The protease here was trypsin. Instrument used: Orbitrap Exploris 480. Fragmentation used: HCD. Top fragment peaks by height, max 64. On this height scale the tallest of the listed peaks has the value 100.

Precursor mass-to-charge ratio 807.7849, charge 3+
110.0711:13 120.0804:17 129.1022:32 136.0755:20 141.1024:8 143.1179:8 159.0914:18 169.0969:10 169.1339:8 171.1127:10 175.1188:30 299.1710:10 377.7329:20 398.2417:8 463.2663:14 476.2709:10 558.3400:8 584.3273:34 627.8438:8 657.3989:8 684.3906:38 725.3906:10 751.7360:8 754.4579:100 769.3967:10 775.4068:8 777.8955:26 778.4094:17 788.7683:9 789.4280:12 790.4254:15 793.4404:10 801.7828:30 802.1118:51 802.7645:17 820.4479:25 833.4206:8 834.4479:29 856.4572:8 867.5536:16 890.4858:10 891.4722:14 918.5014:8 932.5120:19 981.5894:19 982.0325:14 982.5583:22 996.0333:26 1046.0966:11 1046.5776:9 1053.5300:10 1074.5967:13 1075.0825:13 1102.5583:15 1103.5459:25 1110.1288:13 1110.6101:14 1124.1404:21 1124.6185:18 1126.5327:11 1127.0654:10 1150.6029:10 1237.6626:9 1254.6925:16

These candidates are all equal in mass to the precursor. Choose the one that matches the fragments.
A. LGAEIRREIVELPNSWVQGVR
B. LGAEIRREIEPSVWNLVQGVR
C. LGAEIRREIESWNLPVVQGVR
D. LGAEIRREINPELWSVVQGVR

Option C.

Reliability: 99%
Assigned peaks:
175.1188	y1
558.3400	y5
657.3989	y6
754.4579	y7
377.7329	y7^2
867.5536	y8
981.5894	y9
891.4722	y15^2
171.1127	b2
463.2663	b8^2
584.3273	b10^2
1254.6925	b11
627.8438	b11^2
777.8955	b13^2
834.4479	b14^2
932.5120	b16^2
982.0325	b17^2
1074.5967	b19^2
1150.6029	b10-17
1237.6626	b11-17
769.3967	b13-17^2
143.1179	a2
801.7828	prec-18^3
802.1118	prec-17^3
159.0914	imm. W